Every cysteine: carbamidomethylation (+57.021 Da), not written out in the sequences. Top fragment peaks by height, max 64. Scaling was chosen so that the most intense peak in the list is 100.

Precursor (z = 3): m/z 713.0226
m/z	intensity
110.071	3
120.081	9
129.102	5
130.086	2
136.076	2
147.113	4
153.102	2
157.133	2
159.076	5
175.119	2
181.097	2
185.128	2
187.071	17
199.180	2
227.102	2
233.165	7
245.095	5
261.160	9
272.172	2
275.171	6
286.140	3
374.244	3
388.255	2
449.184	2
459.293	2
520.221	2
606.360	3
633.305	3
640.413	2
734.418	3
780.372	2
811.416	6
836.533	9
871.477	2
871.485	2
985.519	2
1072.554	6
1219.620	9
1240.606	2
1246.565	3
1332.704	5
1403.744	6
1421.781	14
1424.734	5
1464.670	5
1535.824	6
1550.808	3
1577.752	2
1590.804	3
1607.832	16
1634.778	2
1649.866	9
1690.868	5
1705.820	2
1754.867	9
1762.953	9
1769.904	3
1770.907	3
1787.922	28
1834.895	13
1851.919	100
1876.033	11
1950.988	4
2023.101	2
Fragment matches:
immonium H	110.071
immonium F	120.081
y1-H2O	129.102
y1-NH3	130.086
y1	147.113
int. AL-CO	157.133
a2	159.076
int. AL	185.128
b2	187.071
int. LF-CO	233.165
int. PM(+15.99)	245.095
int. LF	261.160
y3	275.171
b3	286.140
y4	388.255
int. PM(+15.99)GF	449.184
y5	459.293
int. PM(+15.99)GFA	520.221
y6	606.360
int. PM(+15.99)GFAL	633.305
y7	734.418
y8	871.477
y9	985.519
y10	1072.554
y11	1219.620
y12	1332.704
y13	1403.744
y14	1550.808
y15-NH3	1590.804
y15	1607.832
y16-CH4SO	1690.868
y16	1754.867
y17-CH4SO	1787.922
y17-NH3	1834.895
y17	1851.919
y18	1950.988
Peptide: GEVPM(+15.99)GFALFSNHQFAIGAK
ID confidence: firm, 99%
Modified residues: oxidation on M5
Monoisotopic mass: 2136.0462 Da
Observed mass: 2136.046 Da
Order not shown by the fragments: G1-E2, G18-A19

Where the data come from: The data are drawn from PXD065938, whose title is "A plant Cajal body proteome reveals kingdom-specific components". The sample originates from Nicotiana benthamiana. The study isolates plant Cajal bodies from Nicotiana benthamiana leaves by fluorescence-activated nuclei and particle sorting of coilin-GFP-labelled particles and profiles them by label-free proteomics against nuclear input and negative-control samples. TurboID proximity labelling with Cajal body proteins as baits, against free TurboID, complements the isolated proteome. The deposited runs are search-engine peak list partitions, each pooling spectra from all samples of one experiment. The sample: material: leaf nuclear fractions and isolated Cajal bodies; extract: fluorescence-activated sorted nuclei and particles, crosslink reversed; method: label-free, Orbitrap Exploris 480, top20 HCD; pooled peak list. Proteolysis: trypsin. Note that fragments of known charge are reported as if singly charged.